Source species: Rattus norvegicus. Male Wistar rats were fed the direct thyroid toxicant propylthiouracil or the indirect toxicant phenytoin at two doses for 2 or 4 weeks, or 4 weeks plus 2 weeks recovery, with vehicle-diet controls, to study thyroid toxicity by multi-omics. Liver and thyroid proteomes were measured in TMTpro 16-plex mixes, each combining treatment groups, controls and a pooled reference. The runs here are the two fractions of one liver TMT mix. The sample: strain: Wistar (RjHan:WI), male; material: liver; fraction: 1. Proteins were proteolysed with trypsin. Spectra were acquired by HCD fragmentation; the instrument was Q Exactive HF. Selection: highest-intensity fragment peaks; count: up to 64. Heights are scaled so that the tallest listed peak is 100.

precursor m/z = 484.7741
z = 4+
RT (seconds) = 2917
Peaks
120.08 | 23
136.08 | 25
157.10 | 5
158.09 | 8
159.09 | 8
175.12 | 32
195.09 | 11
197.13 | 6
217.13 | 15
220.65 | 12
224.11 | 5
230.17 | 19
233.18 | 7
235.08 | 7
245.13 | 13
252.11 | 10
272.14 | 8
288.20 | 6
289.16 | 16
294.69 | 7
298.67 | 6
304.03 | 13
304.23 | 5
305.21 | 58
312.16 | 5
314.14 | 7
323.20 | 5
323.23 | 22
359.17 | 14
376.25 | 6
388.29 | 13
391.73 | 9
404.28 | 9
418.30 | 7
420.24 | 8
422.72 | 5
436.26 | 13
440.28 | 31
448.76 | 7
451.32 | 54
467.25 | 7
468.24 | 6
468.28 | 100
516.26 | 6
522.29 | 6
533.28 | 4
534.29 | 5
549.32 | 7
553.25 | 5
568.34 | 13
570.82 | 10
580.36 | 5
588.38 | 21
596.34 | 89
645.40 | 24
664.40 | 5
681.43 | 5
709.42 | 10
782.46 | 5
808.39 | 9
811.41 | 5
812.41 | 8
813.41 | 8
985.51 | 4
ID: [TMTpro]-YQLSPFNHGHK[TMTpro] - secure
Mods: a TMTpro tag on the N-terminus and a TMTpro tag on K11
Molecular formula: C77[13C]14H136N20[15N]4O22
Matched intensity: 63%
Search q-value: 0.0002
Observed mass: 1935.067 Da
Order not shown by the fragments: none
Annotation:
- 120.08: immonium F
- 136.08: immonium Y
- 195.09: HG internal
- 217.13: PF-CO internal
- 224.11: NH-CO internal
- 245.13: PF internal
- 252.11: NH internal
- 294.69: y2++
- 305.21: tag ion
- 323.20: y3++
- 359.17: PFN internal
- 391.73: y4++
- 440.28: a1
- 448.76: y5++
- 451.32: y1
- 468.28: b1
- 522.29: y6++
- 553.25: PFNHG internal
- 568.34: a2
- 570.82: y7++
- 588.38: y2
- 596.34: b2
- 645.40: y3
- 681.43: a3
- 709.42: b3
- 782.46: y4